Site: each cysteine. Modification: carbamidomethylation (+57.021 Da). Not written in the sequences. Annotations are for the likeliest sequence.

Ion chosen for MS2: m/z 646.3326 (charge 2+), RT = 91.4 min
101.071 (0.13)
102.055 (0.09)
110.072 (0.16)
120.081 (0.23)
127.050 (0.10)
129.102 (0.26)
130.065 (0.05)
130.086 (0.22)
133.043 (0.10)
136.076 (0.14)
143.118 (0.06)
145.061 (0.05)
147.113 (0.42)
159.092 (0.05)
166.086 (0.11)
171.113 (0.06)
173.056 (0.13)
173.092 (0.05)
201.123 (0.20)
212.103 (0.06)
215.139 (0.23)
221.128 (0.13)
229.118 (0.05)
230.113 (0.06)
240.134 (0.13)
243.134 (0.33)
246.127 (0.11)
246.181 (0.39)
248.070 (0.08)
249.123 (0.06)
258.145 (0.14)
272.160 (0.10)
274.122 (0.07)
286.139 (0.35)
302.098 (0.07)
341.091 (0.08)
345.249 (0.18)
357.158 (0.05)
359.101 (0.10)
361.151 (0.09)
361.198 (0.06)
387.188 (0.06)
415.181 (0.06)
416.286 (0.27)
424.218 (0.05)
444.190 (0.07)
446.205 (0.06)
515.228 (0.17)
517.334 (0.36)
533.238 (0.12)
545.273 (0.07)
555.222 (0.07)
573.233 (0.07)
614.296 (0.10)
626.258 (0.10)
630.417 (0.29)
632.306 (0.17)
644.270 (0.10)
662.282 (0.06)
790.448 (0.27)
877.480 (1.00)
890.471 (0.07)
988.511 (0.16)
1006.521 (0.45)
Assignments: y1 (147.113), y2 (246.181), y3 (345.249), y4 (416.286), y5 (517.334), y6 (630.417), y7 (790.448), y8 (877.480), y9 (1006.521), b2 (173.056), b3 (286.139), b4 (415.181), y1-H2O (129.102), y1-NH3 (130.086), y9-H2O (988.511), a2 (145.061), a3 (258.145), a4 (387.188), internal AV-CO (143.118), internal AV (171.113), internal TA (173.092), internal DI-CO (201.123), internal LT (215.139), internal DI (229.118), internal IE (243.134), internal CL-CO (246.127), internal SC (248.070), internal TAV (272.160), internal CL (274.122), internal SCL (361.151), internal CLTA (446.205), immonium E (102.055), immonium C(cam) (133.043)
Best hit: GDIESCLTAVVK
ID confidence: almost certain, 99%
Other possibilities: none close
Modifications: only the fixed ones
Bond coverage: 10 of 11
Source protein: Annexin (anxa1a, A0A8C4DW00)
Protein positions: 255-266
Taxon: Dicentrarchus labrax
Residues the ladder does not order: G1-D2

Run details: organism=Dicentrarchus labrax. The sample was digested using trypsin. MS instrument: Q Exactive.